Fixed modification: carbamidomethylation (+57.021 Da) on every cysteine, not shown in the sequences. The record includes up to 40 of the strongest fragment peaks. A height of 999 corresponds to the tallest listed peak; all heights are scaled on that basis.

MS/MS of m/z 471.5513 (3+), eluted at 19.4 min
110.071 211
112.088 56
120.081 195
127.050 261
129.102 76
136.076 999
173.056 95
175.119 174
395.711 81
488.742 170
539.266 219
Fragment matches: 112.088 (imm(R-NH3)), 136.076 (imm(Y)), 173.056 (b2), 175.119 (y1), 395.711 (y7^2+), 488.742 (y9^2+), 539.266 (y10^2+)
ID: GDYTADEASATRR, probability 0.90
Modified residues: none; Matched intensity: 71%; Cleavages seen: 5 of 12; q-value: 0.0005; Stretches of unproven order: G1-D2, A5-D6, E7-R12

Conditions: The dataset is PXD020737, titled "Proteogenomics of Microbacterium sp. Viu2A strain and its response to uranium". Taxon: Microbacterium sp. The sample: strain: Viu2A. Digestion protease: trypsin. Analysis was carried out on Q Exactive HF.